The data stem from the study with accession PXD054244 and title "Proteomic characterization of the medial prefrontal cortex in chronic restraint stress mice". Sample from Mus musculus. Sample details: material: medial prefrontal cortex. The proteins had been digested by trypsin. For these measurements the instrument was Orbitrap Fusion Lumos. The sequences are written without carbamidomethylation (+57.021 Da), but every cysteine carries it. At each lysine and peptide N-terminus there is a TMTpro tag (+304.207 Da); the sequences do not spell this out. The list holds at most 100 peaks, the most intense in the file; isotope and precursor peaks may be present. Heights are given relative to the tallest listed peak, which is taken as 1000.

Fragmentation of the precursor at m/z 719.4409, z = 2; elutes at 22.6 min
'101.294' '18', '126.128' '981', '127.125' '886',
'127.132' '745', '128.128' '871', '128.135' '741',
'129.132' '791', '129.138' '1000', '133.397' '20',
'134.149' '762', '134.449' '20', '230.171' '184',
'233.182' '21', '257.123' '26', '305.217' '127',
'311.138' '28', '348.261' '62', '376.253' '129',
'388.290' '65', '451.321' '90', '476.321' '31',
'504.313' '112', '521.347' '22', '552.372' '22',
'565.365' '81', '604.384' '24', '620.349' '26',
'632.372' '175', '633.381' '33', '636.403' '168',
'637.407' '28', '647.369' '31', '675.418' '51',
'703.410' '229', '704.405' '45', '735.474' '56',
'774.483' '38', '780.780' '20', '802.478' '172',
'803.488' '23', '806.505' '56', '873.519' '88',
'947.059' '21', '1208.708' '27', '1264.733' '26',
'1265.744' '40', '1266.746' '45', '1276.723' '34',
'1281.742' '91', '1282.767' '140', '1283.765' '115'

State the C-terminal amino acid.
Lysine (K)

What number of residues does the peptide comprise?
Residue count: 8.

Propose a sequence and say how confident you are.
AQQAVANK
ID confidence: high
Not ruled out: none found

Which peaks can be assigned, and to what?
y1 +K 451.321, y2 +N 565.365, y3 +A 636.403, y4 +V 735.474, y5 +A 806.505, b1 +A 376.253, b2 +Q 504.313, b3 +Q 632.372, b4 +A 703.410, b5 +V 802.478, b6 +A 873.519, a1 348.261, a2 476.321, a4 675.418, a5 774.483, QQ internal 257.123, whole tag 305.217, tag reporter 126.128, tag reporter 127.125, tag reporter 127.132, tag reporter 128.128, tag reporter 128.135, tag reporter 129.132, tag reporter 129.138, tag reporter 134.149, b3 iso1 633.381, y3 iso1 637.407, b5 iso1 803.488

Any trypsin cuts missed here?
There are none.

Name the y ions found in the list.
y1, y2, y3, y4 and y5.